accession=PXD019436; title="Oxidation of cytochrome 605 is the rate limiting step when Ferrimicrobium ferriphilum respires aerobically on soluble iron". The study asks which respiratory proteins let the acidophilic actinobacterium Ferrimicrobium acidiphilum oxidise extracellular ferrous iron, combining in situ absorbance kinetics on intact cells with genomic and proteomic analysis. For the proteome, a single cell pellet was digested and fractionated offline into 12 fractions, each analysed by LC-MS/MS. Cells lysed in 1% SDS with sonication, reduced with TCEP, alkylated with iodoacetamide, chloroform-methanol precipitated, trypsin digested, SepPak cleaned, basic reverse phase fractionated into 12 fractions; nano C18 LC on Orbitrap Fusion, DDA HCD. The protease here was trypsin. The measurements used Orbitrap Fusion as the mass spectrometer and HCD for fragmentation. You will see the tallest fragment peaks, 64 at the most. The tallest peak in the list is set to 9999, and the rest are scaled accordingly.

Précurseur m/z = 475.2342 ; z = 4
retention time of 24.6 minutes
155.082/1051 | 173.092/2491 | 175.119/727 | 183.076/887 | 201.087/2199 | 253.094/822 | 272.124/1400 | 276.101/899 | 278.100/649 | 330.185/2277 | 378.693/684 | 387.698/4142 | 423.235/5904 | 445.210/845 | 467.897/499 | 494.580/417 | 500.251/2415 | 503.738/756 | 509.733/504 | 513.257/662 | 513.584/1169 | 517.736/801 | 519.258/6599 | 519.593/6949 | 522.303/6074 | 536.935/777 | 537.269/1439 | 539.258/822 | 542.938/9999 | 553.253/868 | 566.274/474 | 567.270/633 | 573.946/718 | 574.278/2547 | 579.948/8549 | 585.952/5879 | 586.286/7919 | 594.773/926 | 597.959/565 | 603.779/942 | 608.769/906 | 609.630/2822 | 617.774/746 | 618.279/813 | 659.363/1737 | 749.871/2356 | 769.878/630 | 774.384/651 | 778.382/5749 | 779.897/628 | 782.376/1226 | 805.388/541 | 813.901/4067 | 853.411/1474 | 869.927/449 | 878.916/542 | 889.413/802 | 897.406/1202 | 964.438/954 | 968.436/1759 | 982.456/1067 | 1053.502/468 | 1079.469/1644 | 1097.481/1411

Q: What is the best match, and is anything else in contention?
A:
1. AAEAGPNRIEDDHVFTR [99%]

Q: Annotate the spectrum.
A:
155.082  internal GP
173.092  internal AE-CO
175.119  y1
183.076  internal AE-H2O
201.087  internal AE
253.094  internal DH
272.124  b3
330.185  y5++
378.693  y6-H2O++
387.698  y6++
423.235  y3
445.210  y7++
467.897  y11+++
500.251  y12+++
509.733  y8++
519.258  y13+++
519.593  y13+++ iso1
522.303  y4
542.938  y14+++
566.274  y9++
585.952  y15+++
586.286  y15+++ iso1
609.630  y16+++
659.363  y5
749.871  y12++
774.384  y6
778.382  y13++
805.388  y14-NH3++
813.901  y14++
889.413  y7

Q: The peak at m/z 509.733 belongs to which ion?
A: The ion at m/z 509.733 is y8++, corresponding to the last 8 residues (EDDHVFTR), charge 2+.